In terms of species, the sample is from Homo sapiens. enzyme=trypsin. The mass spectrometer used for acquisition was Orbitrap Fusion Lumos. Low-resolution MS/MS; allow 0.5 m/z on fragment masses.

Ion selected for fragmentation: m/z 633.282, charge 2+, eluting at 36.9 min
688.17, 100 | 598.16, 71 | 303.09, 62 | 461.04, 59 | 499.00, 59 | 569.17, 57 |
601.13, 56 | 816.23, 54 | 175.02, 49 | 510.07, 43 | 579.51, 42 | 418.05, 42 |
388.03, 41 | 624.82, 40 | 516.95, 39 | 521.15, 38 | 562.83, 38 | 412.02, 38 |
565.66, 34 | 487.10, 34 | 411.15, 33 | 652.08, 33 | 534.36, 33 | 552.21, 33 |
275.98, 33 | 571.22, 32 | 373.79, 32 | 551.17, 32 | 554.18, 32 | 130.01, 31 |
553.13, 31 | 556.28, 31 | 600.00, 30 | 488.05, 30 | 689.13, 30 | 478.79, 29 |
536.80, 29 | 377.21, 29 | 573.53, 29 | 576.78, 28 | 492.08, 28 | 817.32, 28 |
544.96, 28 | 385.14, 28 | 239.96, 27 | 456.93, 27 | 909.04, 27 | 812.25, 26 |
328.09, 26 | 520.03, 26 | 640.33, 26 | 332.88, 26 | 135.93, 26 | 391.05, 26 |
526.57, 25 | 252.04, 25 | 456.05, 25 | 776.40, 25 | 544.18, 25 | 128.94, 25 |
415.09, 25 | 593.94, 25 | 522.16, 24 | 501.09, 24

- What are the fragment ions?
  175.02 y1 +R | 303.09 y3 +GA | 418.05 y4 +D | 688.17 y7 +GNV | 816.23 y8 +Q | 689.13 y7 isotope | 817.32 y8 isotope

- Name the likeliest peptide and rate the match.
  SSM(ox)QQGNVDGAR
Match probability: 99%

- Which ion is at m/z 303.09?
  m/z 303.09 is identified as y3, representing the last 3 residues (GAR), charge 1+.

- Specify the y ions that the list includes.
  y1, y3, y4, y7 and y8.

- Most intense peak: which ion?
  m/z 688.17, ion y7, the last 7 residues (GNVDGAR), charge 1+.

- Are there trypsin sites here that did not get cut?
  No.